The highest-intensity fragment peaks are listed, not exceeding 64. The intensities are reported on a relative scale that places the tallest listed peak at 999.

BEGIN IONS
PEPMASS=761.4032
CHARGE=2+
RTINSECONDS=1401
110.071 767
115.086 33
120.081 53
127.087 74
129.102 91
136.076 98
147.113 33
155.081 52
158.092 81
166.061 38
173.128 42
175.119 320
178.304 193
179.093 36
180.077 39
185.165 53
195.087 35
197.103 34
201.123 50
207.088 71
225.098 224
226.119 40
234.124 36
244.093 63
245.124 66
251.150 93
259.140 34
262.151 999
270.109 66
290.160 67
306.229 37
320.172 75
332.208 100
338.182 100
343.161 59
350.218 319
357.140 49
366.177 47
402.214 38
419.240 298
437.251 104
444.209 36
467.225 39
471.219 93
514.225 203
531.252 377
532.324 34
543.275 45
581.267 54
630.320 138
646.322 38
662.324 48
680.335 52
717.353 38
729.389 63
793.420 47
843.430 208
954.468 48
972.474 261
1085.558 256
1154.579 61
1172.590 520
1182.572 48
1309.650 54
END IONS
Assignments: 110.071 H immonium, 127.087 internal PG-CO, 155.081 internal PG, 158.092 y1-NH3, 173.128 internal SI-CO, 175.119 y1, 185.165 a2, 197.103 internal HS-CO, 201.123 internal SI, 207.088 internal HS-H2O, 225.098 internal HS, 244.093 internal EN, 245.124 y2-NH3, 251.150 internal LH, 262.151 y2, 270.109 internal PGD, 320.172 internal LHS-H2O, 332.208 b3-H2O, 338.182 internal LHS, 343.161 internal ENV, 350.218 b3, 357.140 internal PGDS, 419.240 b4-H2O, 437.251 b4, 444.209 internal SIEN, 467.225 internal HSIE, 514.225 y5-NH3, 531.252 y5, 532.324 b5-H2O, 630.320 y6, 646.322 y12-H2O(2+), 729.389 y7, 793.420 b7, 843.430 y8, 954.468 y9-H2O, 972.474 y9, 1085.558 y10, 1154.579 y11-H2O, 1172.590 y11, 1309.650 y12
Candidates, best first:
1) VLHSIENVVPGDSR | very strong, 99%
Formula: C65H108N20O22; Calculated monoisotopic mass: 1520.7947 Da; Mass error: -1.9 ppm; Backbone bonds with an ion: 10 of 13; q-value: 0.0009; Species: Scylla paramamosain; Measured neutral mass: 1520.792 Da; Stretches of unproven order: V1-L2, P10-D12

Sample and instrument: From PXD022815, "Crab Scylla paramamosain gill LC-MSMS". Organism: Scylla paramamosain. The enzyme used for digestion was trypsin. Measured on Orbitrap Fusion Lumos (HCD).